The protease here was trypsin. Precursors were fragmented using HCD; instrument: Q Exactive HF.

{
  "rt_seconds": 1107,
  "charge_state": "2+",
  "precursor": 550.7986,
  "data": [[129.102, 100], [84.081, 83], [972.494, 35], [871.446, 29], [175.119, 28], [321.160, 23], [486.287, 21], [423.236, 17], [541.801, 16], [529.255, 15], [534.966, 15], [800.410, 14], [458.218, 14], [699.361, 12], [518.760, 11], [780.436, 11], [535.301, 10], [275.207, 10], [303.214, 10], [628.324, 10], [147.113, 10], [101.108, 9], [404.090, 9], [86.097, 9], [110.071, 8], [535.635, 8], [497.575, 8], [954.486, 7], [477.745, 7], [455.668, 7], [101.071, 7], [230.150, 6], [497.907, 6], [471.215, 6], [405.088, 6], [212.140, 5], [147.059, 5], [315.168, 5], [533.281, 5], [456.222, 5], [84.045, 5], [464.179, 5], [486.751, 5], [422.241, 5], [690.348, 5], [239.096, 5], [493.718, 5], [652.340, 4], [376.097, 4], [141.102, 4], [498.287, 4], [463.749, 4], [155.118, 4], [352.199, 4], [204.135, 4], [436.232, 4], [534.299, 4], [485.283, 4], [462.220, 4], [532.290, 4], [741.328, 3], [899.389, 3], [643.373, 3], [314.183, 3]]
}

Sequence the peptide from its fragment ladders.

Precursor: m/z 550.7986; charge: 2+; neutral mass: 1099.583 Da.

From a start of water plus a proton (19.018), the y ions read from the C-terminal end:
y1 147.113: +128.095 = K
y2 321.160: +174.047 = C(+71.04)
y3 458.218: +137.058 = H
y4 529.255: +71.037 = A
y5 628.324: +99.069 = V
y6 699.361: +71.037 = A
y7 800.410: +101.049 = T
y8 871.446: +71.036 = A
y9 972.494: +101.048 = T
Mass difference, last y ion to MH+: 128.10 = K

b ladder as read from the N-terminus, with a proton (1.007) as the base:
b2 230.150: +229.143 = a gap that could be K + T
b? 643.373: +413.223 = a gap that this step does not resolve
b? 780.436: +137.063 = H
b? 954.486: +174.050 = C(+71.04)
Final b -> MH+ less water: 128.09 = K

For the matched peptide, KTATAVAHC(pam)K, the calculated mass is 1099.581 Da.

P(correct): 99%
Ion assignments: [(147.113, "y1"), (321.160, "y2"), (458.218, "y3"), (529.255, "y4"), (628.324, "y5"), (699.361, "y6"), (800.410, "y7"), (871.446, "y8"), (972.494, "y9"), (486.751, "y9^2+"), (230.150, "b2"), (643.373, "b7"), (780.436, "b8"), (954.486, "b9"), (477.745, "b9^2+"), (129.102, "y1-H2O"), (212.140, "b2-H2O"), (101.108, "a1"), (84.081, "immonium K-NH3"), (110.071, "immonium H")]